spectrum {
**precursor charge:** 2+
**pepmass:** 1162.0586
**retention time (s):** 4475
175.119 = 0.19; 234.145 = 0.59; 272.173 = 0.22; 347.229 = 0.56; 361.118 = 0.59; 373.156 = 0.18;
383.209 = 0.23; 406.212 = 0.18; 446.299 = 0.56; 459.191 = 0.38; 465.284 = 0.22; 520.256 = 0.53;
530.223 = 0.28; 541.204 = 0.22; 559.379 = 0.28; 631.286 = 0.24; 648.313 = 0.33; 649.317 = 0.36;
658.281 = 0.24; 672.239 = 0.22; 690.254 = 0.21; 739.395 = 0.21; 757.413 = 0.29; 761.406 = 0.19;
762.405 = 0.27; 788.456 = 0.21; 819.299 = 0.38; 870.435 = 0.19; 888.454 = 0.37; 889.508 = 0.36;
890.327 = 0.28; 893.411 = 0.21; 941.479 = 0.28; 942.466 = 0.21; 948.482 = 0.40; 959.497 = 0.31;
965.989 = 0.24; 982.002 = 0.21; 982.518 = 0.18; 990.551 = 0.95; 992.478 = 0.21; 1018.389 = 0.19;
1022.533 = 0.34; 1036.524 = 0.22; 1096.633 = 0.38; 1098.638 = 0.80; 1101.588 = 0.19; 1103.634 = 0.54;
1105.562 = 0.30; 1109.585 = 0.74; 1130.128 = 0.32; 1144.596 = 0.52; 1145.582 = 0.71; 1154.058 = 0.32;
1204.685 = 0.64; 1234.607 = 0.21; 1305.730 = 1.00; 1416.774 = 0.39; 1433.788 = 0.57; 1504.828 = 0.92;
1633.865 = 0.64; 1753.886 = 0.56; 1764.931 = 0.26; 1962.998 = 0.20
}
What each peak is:
- y12, 1305.730
- y9, 990.551
- y14, 1504.828
- y15, 1633.865
- y11, 1204.685
- y2, 234.145
- b3, 361.118
- y13, 1433.788
- y4, 446.299
- y3, 347.229
- y10, 1103.634
- y13-NH3, 1416.774
- b7, 819.299
- internal PTME, 459.191
- y8, 889.508
- y5, 559.379
- b8, 890.327
- y16, 1764.931
- b5-H2O, 541.204
- b6-H2O, 672.239
- b6, 690.254
- y7, 788.456
- y18(2+), 982.002
- y18, 1962.998
- b9, 1018.389
- internal C[Propionamide]PT, 373.156
Leading candidate: ADC[Propionamide]PTMEAQTTLTTNDIVISK [99%]
Elemental formula: C96H163N25O37S2
Calculated monoisotopic mass: 2322.1083 Da
Mass error: -2.4 ppm
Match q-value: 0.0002
From protein: Protein Red (IK, Q13123)
Location: 261-281
Protein's organism: Homo sapiens
Observed mass: 2322.103 Da

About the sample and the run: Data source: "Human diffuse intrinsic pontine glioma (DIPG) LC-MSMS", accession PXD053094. The sample is from Homo sapiens. The sample: material: anti-Flag immunoprecipitate from whole-cell lysate; extract: Flag affinity pull-down, SDS-PAGE gel bands. Enzyme used for proteolysis: trypsin. Recorded with HCD fragmentation (instrument: Q Exactive HF).